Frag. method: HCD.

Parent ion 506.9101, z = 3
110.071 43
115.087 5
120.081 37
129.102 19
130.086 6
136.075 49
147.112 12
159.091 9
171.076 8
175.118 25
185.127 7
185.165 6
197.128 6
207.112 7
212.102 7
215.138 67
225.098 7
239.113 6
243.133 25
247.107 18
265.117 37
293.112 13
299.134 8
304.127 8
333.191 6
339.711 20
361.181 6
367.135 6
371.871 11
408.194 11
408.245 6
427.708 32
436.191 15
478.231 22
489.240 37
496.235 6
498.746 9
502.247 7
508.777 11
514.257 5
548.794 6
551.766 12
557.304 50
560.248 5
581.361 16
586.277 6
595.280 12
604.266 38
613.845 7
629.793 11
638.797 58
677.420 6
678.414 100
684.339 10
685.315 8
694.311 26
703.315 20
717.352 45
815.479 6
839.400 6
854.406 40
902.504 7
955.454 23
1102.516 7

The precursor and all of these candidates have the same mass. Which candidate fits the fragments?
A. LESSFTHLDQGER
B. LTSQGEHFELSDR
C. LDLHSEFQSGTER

Choice A, LESSFTHLDQGER. Count the b and y ions that match: 15 for A, 3 for B and 2 for C.

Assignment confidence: near certain
Annotation: 175.12 is y1; 361.18 is y3; 489.24 is y4; 604.27 is y5; 717.35 is y6; 854.41 is y7; 427.71 is y7++; 955.45 is y8; 478.23 is y8++; 1102.52 is y9; 551.77 is y9++; 595.28 is y10++; 638.80 is y11++; 703.32 is y12++; 243.13 is b2; 586.28 is y10-H2O++; 629.79 is y11-H2O++; 694.31 is y12-H2O++; 215.14 is a2; 239.11 is int TH; 110.07 is immonium H; 120.08 is immonium F